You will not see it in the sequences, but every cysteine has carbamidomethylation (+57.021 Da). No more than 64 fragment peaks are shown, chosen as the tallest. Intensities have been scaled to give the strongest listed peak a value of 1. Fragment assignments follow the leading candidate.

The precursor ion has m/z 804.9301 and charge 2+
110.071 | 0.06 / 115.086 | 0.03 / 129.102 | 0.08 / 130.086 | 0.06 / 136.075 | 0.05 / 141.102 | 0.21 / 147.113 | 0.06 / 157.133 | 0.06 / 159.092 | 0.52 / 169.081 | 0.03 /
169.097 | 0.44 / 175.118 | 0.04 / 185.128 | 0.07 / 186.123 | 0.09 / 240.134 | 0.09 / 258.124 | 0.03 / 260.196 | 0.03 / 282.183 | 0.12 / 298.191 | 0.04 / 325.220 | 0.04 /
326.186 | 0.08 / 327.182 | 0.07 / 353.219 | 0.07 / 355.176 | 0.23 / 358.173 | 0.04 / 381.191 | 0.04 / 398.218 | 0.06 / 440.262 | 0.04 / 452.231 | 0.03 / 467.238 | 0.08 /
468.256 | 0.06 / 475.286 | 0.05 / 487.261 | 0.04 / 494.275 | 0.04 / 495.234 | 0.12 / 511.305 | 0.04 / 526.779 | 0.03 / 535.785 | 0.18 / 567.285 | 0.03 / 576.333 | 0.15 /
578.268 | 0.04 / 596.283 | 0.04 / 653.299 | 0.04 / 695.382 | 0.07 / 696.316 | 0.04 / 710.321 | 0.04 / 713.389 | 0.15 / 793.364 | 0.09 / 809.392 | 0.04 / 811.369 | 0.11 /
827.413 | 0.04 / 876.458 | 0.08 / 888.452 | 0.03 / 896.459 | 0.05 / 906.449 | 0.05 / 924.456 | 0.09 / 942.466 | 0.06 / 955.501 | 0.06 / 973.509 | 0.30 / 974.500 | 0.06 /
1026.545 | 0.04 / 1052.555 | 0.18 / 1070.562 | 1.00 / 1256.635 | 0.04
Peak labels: 147.113: y1; 260.196: y2; 475.286: y5; 576.333: y6; 713.389: y7; 876.458: y8; 973.509: y9; 487.261: y9 2+; 1070.562: y10; 535.785: y10 2+; 1256.635: y11; 185.128: b2; 282.183: b3; 353.219: b4; 896.459: b8; 129.102: y1-H2O; 130.086: y1-NH3; 695.382: y7-H2O; 955.501: y9-H2O; 1052.555: y10-H2O; 526.779: y10-H2O 2+; 157.133: a2; 325.220: a4; 141.102: internal-AP-CO; 169.097: internal-AP; 240.134: internal-APA; 258.124: internal-AW; 355.176: internal-PAW; 358.173: internal-PPY; 381.191: internal-WPP; 452.231: internal-PAWP; 495.234: internal-PPYH; 596.283: internal-PPYHT; 653.299: internal-PPYHTG; 110.071: immonium H; 136.075: immonium Y; 159.092: immonium W
Sequence: LAPAWPPYHTGGTIK
Confidence: 99%
Modifications: none
Chemical formula: C77H113N19O19
Calculated monoisotopic mass: 1607.8460 Da
Share of listed intensity explained: 77%
Bond coverage: 11 of 14
Stretches of unproven order: L1-A2, G11-T13

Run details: Conditions of this sample: run type: standard. For these spectra the fragmentation method was HCD. Sample: chemically synthesised peptides.